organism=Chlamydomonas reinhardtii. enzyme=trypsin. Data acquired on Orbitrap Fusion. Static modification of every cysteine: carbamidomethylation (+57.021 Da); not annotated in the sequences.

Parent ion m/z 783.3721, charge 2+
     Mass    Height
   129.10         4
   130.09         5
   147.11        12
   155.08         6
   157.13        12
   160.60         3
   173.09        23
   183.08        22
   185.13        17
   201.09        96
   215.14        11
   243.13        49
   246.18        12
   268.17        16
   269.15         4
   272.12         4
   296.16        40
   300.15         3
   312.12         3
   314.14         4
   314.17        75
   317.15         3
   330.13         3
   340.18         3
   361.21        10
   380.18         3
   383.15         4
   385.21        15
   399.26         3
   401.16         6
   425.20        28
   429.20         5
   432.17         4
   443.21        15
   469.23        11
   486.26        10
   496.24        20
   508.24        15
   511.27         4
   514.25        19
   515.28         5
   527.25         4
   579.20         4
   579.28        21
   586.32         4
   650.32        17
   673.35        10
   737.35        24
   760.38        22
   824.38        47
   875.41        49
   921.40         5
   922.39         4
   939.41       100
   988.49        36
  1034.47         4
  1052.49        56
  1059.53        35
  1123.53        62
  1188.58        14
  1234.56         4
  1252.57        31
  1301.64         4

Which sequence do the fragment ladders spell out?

Converting the precursor at m/z 783.3721 (2+) to neutral mass gives 1564.730 Da.

y ladder, starting at 19.018 for water plus a proton, read from the C-terminus:
y1 147.11: +128.09 = K
y2 246.18: +99.07 = V
y3 361.21: +115.03 = D
y4 508.24: +147.03 = M(+15.99)
y5 579.28: +71.04 = A
y6 650.32: +71.04 = A
y7 737.35: +87.03 = S
y8 824.38: +87.03 = S
y9 939.41: +115.03 = D
y10 1052.49: +113.08 = L/I
y11 1123.53: +71.04 = A
y12 1252.57: +129.04 = E
MH+ - last y ion: 313.17 = an unread stretch

b series (read from the N-terminus; start 1.007, a proton):
b2 201.09: +200.08 = a gap that fits A + E (order open)
b3 314.17: +113.08 = L/I
b4 443.21: +129.04 = E
b5 514.25: +71.04 = A

Together the steps give <gap 200.08>LEALDSSAAM(ox)DVK, with each open stretch written as its mass. I and L are not distinguished.

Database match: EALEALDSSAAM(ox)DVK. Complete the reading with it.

EA weighs 200.080, for the gap of 200.08.
Total: 1564.729 Da calculated, 1564.730 Da from the precursor.

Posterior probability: 99%
Peak annotations: 939.41 [y9]; 201.09 [b2]; 314.17 [b3]; 1123.53 [y11]; 1052.49 [y10]; 243.13 [internal LE]; 875.41 [y9-CH4SO]; 824.38 [y8]; 296.16 [b3-H2O]; 988.49 [y10-CH4SO]; 1059.53 [y11-CH4SO]; 1252.57 [y12]; 425.20 [b4-H2O]; 737.35 [y7]; 173.09 [a2]; 183.08 [b2-H2O]; 760.38 [y8-CH4SO]; 579.28 [y5]; 496.24 [b5-H2O]; 514.25 [b5]; 185.13 [internal AL]; 650.32 [y6]; 443.21 [b4]; 508.24 [y4]; 385.21 [internal ALEA]; 1188.58 [y12-CH4SO]; 246.18 [y2]; 147.11 [y1]; 157.13 [internal AL-CO]; 215.14 [internal LE-CO]; 361.21 [y3]; 673.35 [y7-CH4SO]; 486.26 [a5]; 130.09 [y1-NH3]; 921.40 [y9-H2O]; 429.20 [internal EALD]; 515.28 [y5-CH4SO]; 1234.56 [y12-H2O]; 129.10 [y1-H2O]; 922.39 [y9-NH3]; 586.32 [y6-CH4SO]; 317.15 [internal SSAA]